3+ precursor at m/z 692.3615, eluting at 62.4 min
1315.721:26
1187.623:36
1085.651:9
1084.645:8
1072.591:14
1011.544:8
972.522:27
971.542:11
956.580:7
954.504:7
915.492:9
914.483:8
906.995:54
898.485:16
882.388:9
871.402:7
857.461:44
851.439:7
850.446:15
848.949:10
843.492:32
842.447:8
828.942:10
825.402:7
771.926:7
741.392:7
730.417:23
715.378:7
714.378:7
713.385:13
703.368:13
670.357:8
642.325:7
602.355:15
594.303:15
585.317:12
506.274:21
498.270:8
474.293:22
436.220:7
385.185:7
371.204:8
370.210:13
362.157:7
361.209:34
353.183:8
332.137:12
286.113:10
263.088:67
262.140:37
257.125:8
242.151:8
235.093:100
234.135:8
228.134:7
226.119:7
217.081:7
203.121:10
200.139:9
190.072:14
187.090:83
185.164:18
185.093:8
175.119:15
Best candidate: MMVGNNLKDTQLQQIVDK 0.99
Formula: C87H151N25O29S2
Precursor error: +3.6 ppm
Share of listed intensity explained: 64%
Cleavages seen: 15 of 17
Residues the ladder does not order: N6-L7, D17-K18
Assignments: NL-CO internal at 200.139, DT internal at 217.081, NL internal at 228.134, a2 at 235.093, QL internal at 242.151, QQ internal at 257.125, y2 at 262.140, b2 at 263.088, GNN internal at 286.113, y3 at 361.209, b3 at 362.157, QLQ internal at 370.210, VGNN internal at 385.185, y4 at 474.293, QLQQ internal at 498.270, y5-NH3 at 585.317, y5 at 602.355, y6-NH3 at 713.385, y6 at 730.417, y13²⁺ at 771.926, y14²⁺ at 828.942, y7 at 843.492, y15-NH3²⁺ at 848.949, y15²⁺ at 857.461, y16-NH3²⁺ at 898.485, y16²⁺ at 906.995, y8 at 971.542, y17²⁺ at 972.522, y9 at 1072.591, y10 at 1187.623, y11 at 1315.721

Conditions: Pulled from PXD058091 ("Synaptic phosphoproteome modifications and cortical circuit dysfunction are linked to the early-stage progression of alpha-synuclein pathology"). Source species: Mus musculus. Experimental condition: strain: C57; material: sensorimotor cortex homogenate; treatment: monomeric alpha-synuclein (control); time: 3 months post-injection; extract: phosphopeptide enrichment (PolyMAC). Proteolytic enzyme: trypsin. Instrument: Orbitrap Fusion Lumos, HCD.